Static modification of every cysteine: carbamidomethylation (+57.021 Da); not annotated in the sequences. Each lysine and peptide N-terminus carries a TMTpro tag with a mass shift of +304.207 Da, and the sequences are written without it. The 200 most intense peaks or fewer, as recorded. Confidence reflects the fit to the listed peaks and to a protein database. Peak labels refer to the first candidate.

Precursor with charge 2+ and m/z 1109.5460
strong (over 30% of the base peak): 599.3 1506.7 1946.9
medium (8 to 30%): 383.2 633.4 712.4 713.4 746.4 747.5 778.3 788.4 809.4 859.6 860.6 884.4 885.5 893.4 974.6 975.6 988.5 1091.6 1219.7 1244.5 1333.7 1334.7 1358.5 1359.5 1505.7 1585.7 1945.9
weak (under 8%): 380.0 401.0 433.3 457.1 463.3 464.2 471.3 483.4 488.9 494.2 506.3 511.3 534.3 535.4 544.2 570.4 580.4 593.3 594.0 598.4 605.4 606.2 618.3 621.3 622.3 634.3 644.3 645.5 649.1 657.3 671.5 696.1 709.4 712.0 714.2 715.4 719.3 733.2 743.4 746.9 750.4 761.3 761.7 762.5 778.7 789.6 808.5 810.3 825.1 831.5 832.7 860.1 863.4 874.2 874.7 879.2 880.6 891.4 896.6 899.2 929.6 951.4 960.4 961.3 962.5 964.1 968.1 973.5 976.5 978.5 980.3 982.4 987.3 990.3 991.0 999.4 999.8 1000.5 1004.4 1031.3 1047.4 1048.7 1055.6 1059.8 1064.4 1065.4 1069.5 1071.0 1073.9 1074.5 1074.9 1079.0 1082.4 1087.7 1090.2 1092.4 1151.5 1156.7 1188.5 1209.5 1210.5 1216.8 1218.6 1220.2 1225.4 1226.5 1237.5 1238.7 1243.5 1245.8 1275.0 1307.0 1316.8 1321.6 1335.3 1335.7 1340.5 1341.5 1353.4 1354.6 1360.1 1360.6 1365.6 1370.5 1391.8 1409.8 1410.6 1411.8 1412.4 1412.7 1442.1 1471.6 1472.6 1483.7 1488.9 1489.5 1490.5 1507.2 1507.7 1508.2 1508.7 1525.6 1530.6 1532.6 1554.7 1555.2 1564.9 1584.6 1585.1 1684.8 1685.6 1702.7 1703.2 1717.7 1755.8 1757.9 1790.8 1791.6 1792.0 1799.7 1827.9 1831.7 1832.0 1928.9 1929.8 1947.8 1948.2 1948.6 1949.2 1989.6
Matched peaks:
712.4	y6
884.4	y8 +GD
999.4	y9 +D
1243.5	y11 +ED
1358.5	y12 +D
1471.6	y13 +L
1584.6	y14 +L
534.3	b3 +SAA
633.4	b4 +V
746.4	b5 +L
859.6	b6 +L
974.6	b7 +D
1218.6	b9 +ED
1333.7	b10 +D
1505.7	b12 +GD
1945.9	b16
809.4	y7-H2O
982.4	y9-NH3
1684.8	b14-NH3
1928.9	b16-NH3
831.5	a6
634.3	b4 M+1
975.6	b7 M+1
1685.6	b14-NH3 M+1
1929.8	b16-NH3 M+1
Peptide call: SAAVLLDEDDGDPVEDPR selected as M+1 (90%)
Molecular formula: C87[13C]7H150N22[15N]2O37 | Bond coverage: 9 of 17

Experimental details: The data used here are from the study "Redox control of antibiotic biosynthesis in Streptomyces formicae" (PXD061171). The biological source of the sample is Streptomyces formicae. Recorded for this sample: material: whole-cell biomass; medium: SFM agar; time: 5 days growth. Proteins were proteolysed with trypsin. Instrument: Orbitrap Eclipse; fragmentation: CID. Fragment m/z values are accurate only to about 0.5.